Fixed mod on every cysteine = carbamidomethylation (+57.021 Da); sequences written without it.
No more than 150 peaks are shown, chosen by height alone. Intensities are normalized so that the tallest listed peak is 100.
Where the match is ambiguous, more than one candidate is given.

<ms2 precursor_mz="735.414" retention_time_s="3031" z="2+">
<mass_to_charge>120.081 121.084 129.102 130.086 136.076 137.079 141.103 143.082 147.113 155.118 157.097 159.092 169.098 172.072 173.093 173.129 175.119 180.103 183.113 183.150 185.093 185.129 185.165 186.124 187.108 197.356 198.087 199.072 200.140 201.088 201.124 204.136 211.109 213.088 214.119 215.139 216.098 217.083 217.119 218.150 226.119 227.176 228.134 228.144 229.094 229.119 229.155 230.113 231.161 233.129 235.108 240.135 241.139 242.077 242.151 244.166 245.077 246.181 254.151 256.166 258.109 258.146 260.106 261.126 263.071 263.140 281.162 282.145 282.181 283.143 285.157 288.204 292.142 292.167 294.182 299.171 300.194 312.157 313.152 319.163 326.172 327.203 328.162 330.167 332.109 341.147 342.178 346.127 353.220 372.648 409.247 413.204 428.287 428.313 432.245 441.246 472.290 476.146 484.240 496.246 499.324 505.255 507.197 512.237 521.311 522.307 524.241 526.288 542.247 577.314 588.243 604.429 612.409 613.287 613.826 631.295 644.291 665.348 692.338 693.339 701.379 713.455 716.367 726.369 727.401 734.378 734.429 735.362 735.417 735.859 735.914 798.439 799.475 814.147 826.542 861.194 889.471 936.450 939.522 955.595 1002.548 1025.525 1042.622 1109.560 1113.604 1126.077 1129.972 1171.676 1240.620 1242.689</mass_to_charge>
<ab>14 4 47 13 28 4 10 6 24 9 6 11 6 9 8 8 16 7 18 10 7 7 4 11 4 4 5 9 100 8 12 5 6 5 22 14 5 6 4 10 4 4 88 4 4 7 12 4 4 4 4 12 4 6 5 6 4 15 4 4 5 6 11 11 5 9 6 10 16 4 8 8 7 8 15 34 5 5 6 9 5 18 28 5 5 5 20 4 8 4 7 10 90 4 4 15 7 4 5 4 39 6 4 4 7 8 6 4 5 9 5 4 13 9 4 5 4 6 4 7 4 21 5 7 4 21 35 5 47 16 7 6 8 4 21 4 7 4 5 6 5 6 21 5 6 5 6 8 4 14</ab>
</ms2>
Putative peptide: NLAESEITIAPLAK (firm, 99%)
Mods: none
Formula: C65H112N16O22
Intensity explained: 46%
Bond coverage: 10 of 13
Observed mass: 1468.813 Da
Order not fixed by the main ion series: N1-L2, S5-E6, P11-L12
Matched peaks: a2 (200.140), y4 (428.287), b2 (228.134), y1-H2O (129.102), prec++ (735.417), y5 (499.324), b3 (299.171), y1 (147.113), y10 (1042.622), y7 (713.455), y8 (826.542), int(IAP) (282.181), y12 (1242.689), int(IT) (215.139), y1-NH3 (130.086), y6 (612.409), y2-NH3 (201.124), y2 (218.150), b3-NH3 (282.145), int(AP-CO) (141.103), int(ES-H2O) (199.072), int(AE) (201.088), int(AE-CO) (173.093), int(APLA) (353.220), int(LA) (185.129), prec++ M+1 (735.914), b10-NH3 (1025.525), b2-NH3 (211.109), b3-H2O (281.162), int(AP) (169.098), int(ES) (217.083), int(SEI-H2O) (312.157), int(SEI) (330.167), int(ESE) (346.127), b6 (644.291)

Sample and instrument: Organism(s): Homo sapiens. Experimental condition: clinical group: histologically normal; time: adult; material: monocytes; extract: basic reversed-phase peptide fractionation; method: basic reversed-phase fractionation, LTQ Orbitrap Elite; fraction: 11. The fragmentation method was HCD.